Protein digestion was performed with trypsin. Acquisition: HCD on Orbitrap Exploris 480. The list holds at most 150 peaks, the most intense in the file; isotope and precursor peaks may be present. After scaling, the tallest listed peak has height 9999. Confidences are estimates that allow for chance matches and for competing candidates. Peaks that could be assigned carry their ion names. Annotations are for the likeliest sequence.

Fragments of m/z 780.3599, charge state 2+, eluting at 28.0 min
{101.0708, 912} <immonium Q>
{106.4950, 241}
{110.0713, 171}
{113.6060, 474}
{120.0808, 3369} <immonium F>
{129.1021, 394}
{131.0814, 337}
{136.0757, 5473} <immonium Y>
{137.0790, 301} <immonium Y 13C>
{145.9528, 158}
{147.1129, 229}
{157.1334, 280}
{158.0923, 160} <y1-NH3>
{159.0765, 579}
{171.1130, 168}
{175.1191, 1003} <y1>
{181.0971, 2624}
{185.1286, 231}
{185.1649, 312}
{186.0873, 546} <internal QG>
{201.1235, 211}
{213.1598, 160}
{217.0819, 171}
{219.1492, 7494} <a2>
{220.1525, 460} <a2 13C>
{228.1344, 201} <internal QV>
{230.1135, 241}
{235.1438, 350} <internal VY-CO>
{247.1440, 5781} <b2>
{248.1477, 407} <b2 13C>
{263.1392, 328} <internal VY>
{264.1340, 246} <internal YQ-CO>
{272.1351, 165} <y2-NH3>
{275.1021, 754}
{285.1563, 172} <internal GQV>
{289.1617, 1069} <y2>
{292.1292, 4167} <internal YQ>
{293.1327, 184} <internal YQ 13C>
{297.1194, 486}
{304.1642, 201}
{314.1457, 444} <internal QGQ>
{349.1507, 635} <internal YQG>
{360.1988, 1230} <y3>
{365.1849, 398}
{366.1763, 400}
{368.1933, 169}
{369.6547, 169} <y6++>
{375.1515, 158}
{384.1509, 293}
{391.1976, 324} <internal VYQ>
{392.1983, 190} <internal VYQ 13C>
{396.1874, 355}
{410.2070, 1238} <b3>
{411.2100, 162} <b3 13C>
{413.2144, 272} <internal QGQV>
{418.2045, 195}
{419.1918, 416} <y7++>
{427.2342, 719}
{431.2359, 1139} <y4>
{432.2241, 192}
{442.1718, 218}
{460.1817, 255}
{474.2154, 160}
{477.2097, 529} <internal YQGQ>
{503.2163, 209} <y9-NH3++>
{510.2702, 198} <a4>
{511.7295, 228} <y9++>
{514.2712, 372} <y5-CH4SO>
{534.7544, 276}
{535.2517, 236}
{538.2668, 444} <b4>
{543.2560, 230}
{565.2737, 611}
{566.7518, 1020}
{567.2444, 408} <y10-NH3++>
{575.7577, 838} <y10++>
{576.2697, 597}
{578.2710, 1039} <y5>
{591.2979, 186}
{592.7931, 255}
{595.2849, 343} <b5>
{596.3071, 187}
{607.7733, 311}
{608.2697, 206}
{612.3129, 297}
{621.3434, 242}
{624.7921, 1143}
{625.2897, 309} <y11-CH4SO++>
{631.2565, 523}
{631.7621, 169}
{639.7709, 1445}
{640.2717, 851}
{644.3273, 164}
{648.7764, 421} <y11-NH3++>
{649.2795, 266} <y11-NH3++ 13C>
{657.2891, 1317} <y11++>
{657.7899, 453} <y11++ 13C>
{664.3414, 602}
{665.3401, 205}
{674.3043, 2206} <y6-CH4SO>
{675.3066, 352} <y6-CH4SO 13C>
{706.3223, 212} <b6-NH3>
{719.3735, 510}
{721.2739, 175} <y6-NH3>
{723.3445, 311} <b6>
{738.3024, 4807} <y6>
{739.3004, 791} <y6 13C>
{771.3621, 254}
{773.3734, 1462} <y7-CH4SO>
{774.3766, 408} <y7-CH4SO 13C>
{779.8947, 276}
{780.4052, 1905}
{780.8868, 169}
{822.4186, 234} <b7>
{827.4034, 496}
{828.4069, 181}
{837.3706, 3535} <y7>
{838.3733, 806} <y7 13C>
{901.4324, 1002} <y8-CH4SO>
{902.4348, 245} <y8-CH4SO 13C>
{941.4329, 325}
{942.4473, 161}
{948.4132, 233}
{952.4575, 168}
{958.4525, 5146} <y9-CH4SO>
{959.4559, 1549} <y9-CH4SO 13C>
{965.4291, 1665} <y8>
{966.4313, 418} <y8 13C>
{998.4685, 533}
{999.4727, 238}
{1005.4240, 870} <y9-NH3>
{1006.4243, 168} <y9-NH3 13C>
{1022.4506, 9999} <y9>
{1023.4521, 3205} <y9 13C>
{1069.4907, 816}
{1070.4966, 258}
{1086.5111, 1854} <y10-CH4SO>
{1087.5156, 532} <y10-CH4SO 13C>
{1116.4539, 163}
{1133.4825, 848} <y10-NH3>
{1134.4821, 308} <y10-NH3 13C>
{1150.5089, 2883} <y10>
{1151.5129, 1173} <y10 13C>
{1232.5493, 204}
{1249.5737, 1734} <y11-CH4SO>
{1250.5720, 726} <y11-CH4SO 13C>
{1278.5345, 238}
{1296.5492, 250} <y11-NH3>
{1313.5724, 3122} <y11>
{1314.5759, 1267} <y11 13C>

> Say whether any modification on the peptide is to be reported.
Yes, namely carbamidomethylation on C8 and oxidation on M9.

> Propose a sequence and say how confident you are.
FVYQGQVC[+57.0215]M[+15.9949]AANR, very high, 99%